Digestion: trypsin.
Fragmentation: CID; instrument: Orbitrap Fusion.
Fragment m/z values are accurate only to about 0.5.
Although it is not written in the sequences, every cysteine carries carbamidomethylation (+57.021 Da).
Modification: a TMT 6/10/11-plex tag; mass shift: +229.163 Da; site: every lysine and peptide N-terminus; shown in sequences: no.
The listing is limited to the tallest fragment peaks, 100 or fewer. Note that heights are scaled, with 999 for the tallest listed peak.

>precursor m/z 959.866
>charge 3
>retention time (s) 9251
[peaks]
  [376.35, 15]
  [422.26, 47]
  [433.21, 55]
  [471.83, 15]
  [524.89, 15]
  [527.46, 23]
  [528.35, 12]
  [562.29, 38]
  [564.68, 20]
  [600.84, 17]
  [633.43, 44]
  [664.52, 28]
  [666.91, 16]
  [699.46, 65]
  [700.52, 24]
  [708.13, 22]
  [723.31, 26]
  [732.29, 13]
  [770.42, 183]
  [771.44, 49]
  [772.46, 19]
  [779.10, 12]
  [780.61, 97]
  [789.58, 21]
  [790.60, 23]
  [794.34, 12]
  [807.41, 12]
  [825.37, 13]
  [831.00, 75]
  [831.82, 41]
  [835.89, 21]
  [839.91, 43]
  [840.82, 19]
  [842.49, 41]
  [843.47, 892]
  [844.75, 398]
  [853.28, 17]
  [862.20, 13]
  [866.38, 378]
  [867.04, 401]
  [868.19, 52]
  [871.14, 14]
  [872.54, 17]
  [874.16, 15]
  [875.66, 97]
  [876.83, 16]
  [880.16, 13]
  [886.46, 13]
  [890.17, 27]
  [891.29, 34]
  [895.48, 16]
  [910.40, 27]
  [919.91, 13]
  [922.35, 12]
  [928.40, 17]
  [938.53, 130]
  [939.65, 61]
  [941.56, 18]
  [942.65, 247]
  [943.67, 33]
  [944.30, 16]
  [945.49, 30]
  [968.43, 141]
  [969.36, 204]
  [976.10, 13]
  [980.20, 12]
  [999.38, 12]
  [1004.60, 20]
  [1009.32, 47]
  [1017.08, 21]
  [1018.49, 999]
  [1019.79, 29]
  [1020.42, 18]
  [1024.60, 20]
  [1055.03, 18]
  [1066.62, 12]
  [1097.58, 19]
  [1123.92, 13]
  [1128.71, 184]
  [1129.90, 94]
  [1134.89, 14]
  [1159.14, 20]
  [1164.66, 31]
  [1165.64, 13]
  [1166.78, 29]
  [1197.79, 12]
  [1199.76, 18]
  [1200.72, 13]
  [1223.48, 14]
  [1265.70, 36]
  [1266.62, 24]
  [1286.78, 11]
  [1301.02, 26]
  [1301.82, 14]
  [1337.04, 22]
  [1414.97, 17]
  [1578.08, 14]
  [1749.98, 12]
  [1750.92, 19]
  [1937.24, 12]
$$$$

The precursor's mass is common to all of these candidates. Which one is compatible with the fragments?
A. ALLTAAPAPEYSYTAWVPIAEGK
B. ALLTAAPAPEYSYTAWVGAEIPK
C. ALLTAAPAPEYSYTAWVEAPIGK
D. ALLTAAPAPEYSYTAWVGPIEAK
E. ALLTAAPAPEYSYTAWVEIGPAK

Selected: A, ALLTAAPAPEYSYTAWVPIAEGK. Match counts for b and y ions: 24 for A, 21 for B, 22 for C, 21 for D and 21 for E.

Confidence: confident, 99%
Ion assignments: 1018.49 is b17^2, 843.47 is y6, 866.38 is b15-H2O^2, 942.65 is y7, 1128.71 is y8, 770.42 is b6, 968.43 is b16^2, 938.53 is b8, 875.66 is b15^2, 780.61 is b13-H2O^2, 1129.90 is y8 13C, 831.00 is b14-H2O^2, 699.46 is b5, 939.65 is b8 13C, 433.21 is y2, 771.44 is b6 13C, 422.26 is y6^2, 633.43 is y4, 839.91 is b14^2, 562.29 is y3, 943.67 is y7 13C, 1164.66 is b10, 664.52 is b11^2, 700.52 is b5 13C, 527.46 is b3, 708.13 is b12^2, 789.58 is b13^2, 1165.64 is b10 13C